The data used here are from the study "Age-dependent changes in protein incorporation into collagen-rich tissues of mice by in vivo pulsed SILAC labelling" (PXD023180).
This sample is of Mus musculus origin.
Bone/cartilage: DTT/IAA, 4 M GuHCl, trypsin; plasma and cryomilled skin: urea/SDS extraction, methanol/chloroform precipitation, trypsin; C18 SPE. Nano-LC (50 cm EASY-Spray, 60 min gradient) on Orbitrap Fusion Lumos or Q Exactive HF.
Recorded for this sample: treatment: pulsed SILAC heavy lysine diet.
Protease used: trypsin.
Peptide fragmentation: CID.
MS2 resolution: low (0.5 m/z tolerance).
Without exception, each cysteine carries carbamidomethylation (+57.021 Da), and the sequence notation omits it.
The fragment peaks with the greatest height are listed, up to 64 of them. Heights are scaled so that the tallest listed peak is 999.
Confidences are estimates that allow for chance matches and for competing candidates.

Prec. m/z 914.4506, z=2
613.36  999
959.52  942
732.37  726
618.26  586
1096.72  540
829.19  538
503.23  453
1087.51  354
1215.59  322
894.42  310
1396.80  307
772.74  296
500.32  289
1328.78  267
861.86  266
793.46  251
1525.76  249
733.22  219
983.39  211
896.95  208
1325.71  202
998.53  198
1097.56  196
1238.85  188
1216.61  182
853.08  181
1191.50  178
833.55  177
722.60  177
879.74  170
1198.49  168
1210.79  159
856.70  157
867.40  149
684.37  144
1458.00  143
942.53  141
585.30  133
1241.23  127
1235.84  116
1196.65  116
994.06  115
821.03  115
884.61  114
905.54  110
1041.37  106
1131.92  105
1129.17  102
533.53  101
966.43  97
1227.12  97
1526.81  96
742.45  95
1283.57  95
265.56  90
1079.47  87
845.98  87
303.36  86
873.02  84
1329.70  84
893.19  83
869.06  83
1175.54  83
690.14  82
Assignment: [+43.0058]-QISQIQQNINDAEQR (0.90)
Explained intensity: 59%
Cleavages seen: 11 of 14
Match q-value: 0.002
From protein: Keratin, type II cytoskeletal 1 (Krt1, P04104)
Position in protein: 426-440
Species: Mus musculus
Precursor neutral mass: 1826.887 Da
Stretches of unproven order: I2-Q4, Q14-R15
Peak annotations: y2 at 303.36 | y4 at 503.23 | y5 at 618.26 | y6 at 732.37 | y8 at 959.52 | y9 at 1087.51 | y10 at 1215.59 | y11 at 1328.78 | y14++ at 829.19 | b4 at 500.32 | b5 at 613.36 | b8 at 983.39 | b9 at 1096.72 | b10 at 1210.79 | b11 at 1325.71 | b12 at 1396.80 | b13 at 1525.76 | b8-NH3 at 966.43 | a5 at 585.30 | prec-H2O++ at 905.54 | y6 isotope at 733.22 | b9 isotope at 1097.56 | y10 isotope at 1216.61 | y11 isotope at 1329.70